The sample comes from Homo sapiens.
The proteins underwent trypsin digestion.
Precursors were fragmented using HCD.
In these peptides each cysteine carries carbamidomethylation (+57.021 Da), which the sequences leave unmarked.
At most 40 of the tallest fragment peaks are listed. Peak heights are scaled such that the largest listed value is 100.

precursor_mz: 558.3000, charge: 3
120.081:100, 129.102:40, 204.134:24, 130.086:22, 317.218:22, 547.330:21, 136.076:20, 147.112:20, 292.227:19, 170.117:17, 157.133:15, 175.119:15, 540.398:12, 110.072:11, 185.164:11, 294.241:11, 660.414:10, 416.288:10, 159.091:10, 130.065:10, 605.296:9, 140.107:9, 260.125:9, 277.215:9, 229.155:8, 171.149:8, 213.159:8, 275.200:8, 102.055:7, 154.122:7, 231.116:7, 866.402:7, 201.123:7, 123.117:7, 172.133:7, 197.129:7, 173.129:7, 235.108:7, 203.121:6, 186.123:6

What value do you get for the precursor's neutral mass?
The m/z less the proton mass (1.00728), all multiplied by 3, is 1671.878 Da.

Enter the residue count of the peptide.
14 residues.

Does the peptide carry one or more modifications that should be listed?
Yes, it bears oxidation on M1.

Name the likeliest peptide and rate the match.
M[Oxidation]KLTDFNFLMVLGK
Estimated probability: 99%
Also possible: none

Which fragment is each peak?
{"y1": 147.11, "y2": 204.13, "y3": 317.22, "y4": 416.29, "y5": 547.33, "y6": 660.41, "b5": 605.30, "b7": 866.40, "y1-H2O": 129.10, "y1-NH3": 130.09, "y2-H2O": 186.12, "int(VL-CO)": 185.16, "int(MV-CO)": 203.12, "int(VL)": 213.16, "int(MV)": 231.12, "immonium F": 120.08}

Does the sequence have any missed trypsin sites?
The sequence shows 1: after K2.

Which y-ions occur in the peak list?
y1, y2, y3, y4, y5 and y6.